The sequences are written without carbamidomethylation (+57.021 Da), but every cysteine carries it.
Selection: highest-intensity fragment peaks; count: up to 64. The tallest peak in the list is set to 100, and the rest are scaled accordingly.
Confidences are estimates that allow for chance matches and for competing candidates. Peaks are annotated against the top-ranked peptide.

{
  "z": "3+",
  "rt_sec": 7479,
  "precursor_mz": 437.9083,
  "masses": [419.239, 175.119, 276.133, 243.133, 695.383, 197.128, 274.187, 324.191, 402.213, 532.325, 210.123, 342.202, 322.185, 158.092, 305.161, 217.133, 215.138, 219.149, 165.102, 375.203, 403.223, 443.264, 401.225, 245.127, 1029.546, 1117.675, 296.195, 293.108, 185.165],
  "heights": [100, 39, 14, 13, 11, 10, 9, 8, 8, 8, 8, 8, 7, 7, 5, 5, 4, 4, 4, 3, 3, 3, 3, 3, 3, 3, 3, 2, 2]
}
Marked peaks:
- 175.119: y1
- 322.185: y2
- 419.239: y3
- 210.123: y3 2+
- 532.325: y4
- 695.383: y5
- 243.133: b2
- 342.202: b3
- 158.092: y1-NH3
- 305.161: y2-NH3
- 401.225: y3-H2O
- 402.213: y3-NH3
- 324.191: b3-H2O
- 215.138: a2
- 217.133: PF-CO internal
- 245.127: PF internal
- 276.133: FQ internal
- 375.203: VFQ internal
Candidates:
  ELVFQYLPFR [very strong]
PTMs: none
Molecular formula: C65H94N14O15
Calculated monoisotopic mass: 1310.7023 Da
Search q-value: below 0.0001
Protein: Glucokinase, putative (SPO0864, Q5LV38)
Protein's organism: Ruegeria pomeroyi
Order not fixed by the main ion series: E1-L2, F4-Q5

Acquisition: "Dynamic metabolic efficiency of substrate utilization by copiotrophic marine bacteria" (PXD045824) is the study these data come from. Species listed for the study: Alteromonas macleodii and Ruegeria pomeroyi DSS-3. Sample details: strain: DSS-3; material: cells; medium: glucose + acetate. Proteolysis: trypsin. These spectra were measured on Orbitrap Fusion.